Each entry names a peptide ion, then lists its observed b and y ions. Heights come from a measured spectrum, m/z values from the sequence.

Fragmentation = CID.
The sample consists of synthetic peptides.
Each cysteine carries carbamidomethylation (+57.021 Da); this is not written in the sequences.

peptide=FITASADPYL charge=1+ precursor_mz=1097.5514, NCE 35
362.2074=2 b3
392.2180=11 y3
433.2445=2 b4
507.2449=11 y4
520.2766=6 b5
578.2820=2 y5
591.3137=7 b6
665.3141=8 y6
706.3406=92 b7
736.3512=10 y7
803.3934=3 b8
837.3989=19 y8
966.4567=100 b9

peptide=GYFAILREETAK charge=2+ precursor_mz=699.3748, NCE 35
218.1499=9 y2
221.0921=6 b2
319.1976=30 y3
367.1956=2 y6^2
368.1605=48 b3
411.2371=14 b7^2
423.7376=1 y7^2
439.1976=45 b4
448.2402=20 y4
480.2797=10 y8^2
515.7982=27 y9^2
552.2817=20 b5
577.2828=15 y5
589.3324=86 y10^2
590.8035=5 b10^2
626.3220=3 b11^2
665.3657=8 b6
670.8641=14 y11^2
733.3839=46 y6
821.4669=25 b7
846.4680=100 y7
950.5094=45 b8
959.5520=55 y8
1030.5891=51 y9
1079.5520=81 b9
1177.6576=17 y10
1180.5997=45 b10
1251.6368=80 b11

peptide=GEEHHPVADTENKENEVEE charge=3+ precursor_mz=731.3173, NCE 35
277.1030=3 y2
376.1714=1 y3
393.6801=2 b7^2
429.1987=2 b8^2
486.7121=6 b9^2
537.2360=2 b10^2
590.2318=3 b5
601.7573=5 b11^2
658.7787=4 b12^2
786.3529=2 b7
787.3475=5 b14^2
801.8601=2 y14^2
844.3690=6 b15^2
857.3900=1 b8
908.8903=29 b16^2
958.4245=100 b17^2
972.4170=3 b9
990.4374=3 y8
1022.9458=55 b18^2

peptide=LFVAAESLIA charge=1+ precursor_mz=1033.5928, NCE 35
631.3450=3 b6
718.3770=6 b7
831.4611=45 b8
944.5452=100 b9

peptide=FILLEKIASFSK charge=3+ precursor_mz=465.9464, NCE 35
234.1448=2 y2
261.1598=9 b2
374.2438=2 b3
455.2556=2 y8^2
511.7977=6 y9^2
539.2824=3 y5
568.3397=100 y10^2
624.8817=4 y11^2
744.4655=1 b6

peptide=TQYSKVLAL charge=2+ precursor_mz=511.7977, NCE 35
203.1390=10 y2
230.1135=40 b2
316.2231=2 y3
393.1768=10 b3
397.2445=3 y7^2
410.7318=2 b7^2
415.2915=3 y4
446.2504=25 b8^2
461.2738=2 y8^2
480.2089=3 b4
543.3865=3 y5
608.3038=3 b5
630.4185=19 y6
707.3723=6 b6
793.4818=100 y7
820.4564=21 b7
891.4935=17 b8

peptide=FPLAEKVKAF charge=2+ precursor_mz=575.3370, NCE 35
166.0863=3 y1
237.1234=7 y2
245.1284=10 b2
296.6945=1 y5^2
358.2125=7 b3
361.2158=2 y6^2
365.2183=9 y3
393.2314=2 b7^2
396.7343=2 y7^2
429.2496=7 b4
453.2764=19 y8^2
457.2789=22 b8^2
464.2867=6 y4
492.7975=71 b9^2
501.8028=100 y9^2
558.2922=17 b5
592.3817=9 y5
686.3872=5 b6
721.4243=19 y6
785.4556=12 b7
792.4614=30 y7
905.5455=29 y8
913.5505=15 b8
984.5877=9 b9
1002.5983=3 y9

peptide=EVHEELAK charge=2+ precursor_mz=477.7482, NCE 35
363.6927=100 y6^2
413.2269=42 y7^2
460.2766=42 y4
589.3192=33 y5
726.3781=17 y6
808.3835=8 b7

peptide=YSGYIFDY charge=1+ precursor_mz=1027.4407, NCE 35
297.1081=1 y2
308.1241=3 b3
444.1765=6 y3
471.1874=13 b4
557.2606=9 y4
584.2715=35 b5
720.3239=1 y5
731.3399=31 b6
777.3454=3 y6
846.3668=100 b7
864.3774=4 y7

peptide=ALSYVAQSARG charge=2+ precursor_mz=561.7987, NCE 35
185.1284=8 b2
232.1404=14 y2
272.1605=8 b3
303.1775=18 y3
344.6905=1 y7^2
390.2096=51 y4
426.2221=3 y8^2
435.2238=8 b4
469.7382=33 y9^2
518.2681=47 y5
524.2827=88 b10^2
526.2802=5 y10^2
534.2922=50 b5
589.3052=100 y6
605.3293=20 b6
688.3737=48 y7
733.3879=25 b7
820.4199=11 b8
851.4370=22 y8
891.4570=10 b9
938.4690=51 y9

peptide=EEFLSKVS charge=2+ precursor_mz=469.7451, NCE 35
205.1183=11 y2
259.0925=10 b2
333.2133=72 y3
340.7025=24 y6^2
367.6896=2 b6^2
405.2238=2 y7^2
406.1609=4 b3
417.2238=13 b7^2
420.2453=100 y4
519.2449=3 b4
533.3293=23 y5
606.2770=3 b5
680.3978=28 y6
734.3719=10 b6
833.4404=17 b7